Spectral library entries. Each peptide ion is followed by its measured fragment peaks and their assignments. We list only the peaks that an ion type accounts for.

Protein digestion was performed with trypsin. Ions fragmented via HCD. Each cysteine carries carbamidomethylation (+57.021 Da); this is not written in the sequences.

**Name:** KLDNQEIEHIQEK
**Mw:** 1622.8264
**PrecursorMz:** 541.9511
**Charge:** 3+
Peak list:
276.158;579 (y2+)
517.302;472 (y4+)
554.270;538 (b9++)
568.792;477 (y9-NH3++)
582.286;480 (b5-NH3+)
634.312;472 (y10++)
654.362;999 (y5+)
691.827;530 (y11++)
728.354;632 (b6+)
739.849;521 (y12-NH3++)
765.376;445 (y6-H2O+)
783.398;715 (y6+)
Chance of being right: 0.99

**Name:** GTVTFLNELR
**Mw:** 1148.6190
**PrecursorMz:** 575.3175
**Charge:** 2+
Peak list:
120.081;315 (Imm-F)
131.082;111 (a2+)
141.066;98 (b2-H2O+)
158.093;48 (y1-NH3+)
159.077;147 (b2+)
173.129;147 (internal-TV-CO)
175.119;207 (y1+)
183.113;64 (internal-TV-H2O)
201.123;218 (internal-TV)
221.129;145 (internal-TF-CO)
240.135;318 (b3-H2O+)
249.125;68 (internal-TF)
258.146;68 (b3+)
288.204;174 (y2+)
341.184;108 (b4-H2O+)
359.193;84 (b4+)
417.245;47 (y3+)
531.290;376 (y4+)
644.374;635 (y5+)
791.443;767 (y6+)
892.490;999 (y7+)
991.556;164 (y8+)
Chance of being right: 0.99

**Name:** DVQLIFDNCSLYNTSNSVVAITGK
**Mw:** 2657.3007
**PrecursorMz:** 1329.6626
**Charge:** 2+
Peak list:
187.109;191 (a2+)
204.134;131 (y2+)
215.102;168 (b2+)
261.160;54 (internal-IF)
305.183;654 (y3+)
343.162;999 (b3+)
418.267;268 (y4+)
456.246;832 (b4+)
489.304;437 (y5+)
569.330;222 (b5+)
588.373;181 (y6+)
774.480;97 (y8+)
975.553;77 (y10+)
1076.595;105 (y11+)
1190.638;169 (y12+)
1713.853;117 (y16+)
1942.938;100 (y18+)
2089.993;181 (y19+)
Chance of being right: 0.99

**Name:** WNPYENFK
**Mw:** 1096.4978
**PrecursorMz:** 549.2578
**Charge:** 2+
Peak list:
120.081;522 (Imm-F)
129.103;409 (y1-H2O+)
130.087;168 (y1-NH3+)
136.076;524 (Imm-Y)
147.113;399 (y1+)
159.092;999 (Imm-W)
233.130;106 (internal-PY-CO)
261.124;133 (internal-PY)
284.103;717 (b2-NH3+)
294.183;100 (y2+)
301.131;142 (b2+)
390.169;117 (internal-PYE)
399.197;175 (y6++)
408.228;168 (y3+)
537.271;126 (y4+)
651.281;85 (internal-PYENF)
700.338;174 (y5+)
780.360;90 (y6-NH3+)
797.385;914 (y6+)
911.432;104 (y7+)
Chance of being right: 0.99

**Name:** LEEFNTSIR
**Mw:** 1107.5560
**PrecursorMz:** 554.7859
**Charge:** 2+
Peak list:
120.081;657 (Imm-F)
175.119;314 (y1+)
215.140;726 (a2+)
243.134;535 (b2+)
590.330;289 (y5+)
737.395;400 (y6+)
866.439;999 (y7+)
995.481;368 (y8+)
Chance of being right: 0.99